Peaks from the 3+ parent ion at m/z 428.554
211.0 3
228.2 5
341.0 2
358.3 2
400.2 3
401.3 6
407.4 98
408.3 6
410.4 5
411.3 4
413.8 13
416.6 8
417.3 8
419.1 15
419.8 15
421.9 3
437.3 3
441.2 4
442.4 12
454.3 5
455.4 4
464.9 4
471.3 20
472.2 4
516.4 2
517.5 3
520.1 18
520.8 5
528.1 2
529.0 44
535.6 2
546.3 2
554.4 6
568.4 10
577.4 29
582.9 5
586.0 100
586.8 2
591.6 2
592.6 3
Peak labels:
228.2 → b2
407.4 → y6(2+)
441.2 → y3
471.3 → b4
472.2 → b4 iso1
529.0 → y8(2+)
554.4 → y4
586.0 → y9(2+)
What it could be: {"LNQDMKLYMK": "99%"}
Modified residues: none
Molecular formula: C56H94N14O16S2
Monoisotopic mass: 1282.6414 Da
Cleavages seen: 5 of 9
Protein: Uncharacterized protein YqeY (yqeY, P54464)
Species: Bacillus subtilis
Measured neutral mass: 1282.640 Da
Residues the ladder does not order: Q3-D4, M5-K6, Y8-K10

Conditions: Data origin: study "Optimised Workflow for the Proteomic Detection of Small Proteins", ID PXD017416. Sampled organism(s): Bacillus subtilis subsp. subtilis str. 168. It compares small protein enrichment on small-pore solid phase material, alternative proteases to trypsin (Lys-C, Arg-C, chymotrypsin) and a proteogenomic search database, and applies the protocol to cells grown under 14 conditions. Sample conditions: strain: 168 trp+; material: cells (intracellular proteins); extract: Arg-C digest; method: LTQ Orbitrap Elite, CID. Protease used: trypsin. The data were collected using CID fragmentation. The fragment scans are low resolution (about ±0.5 m/z).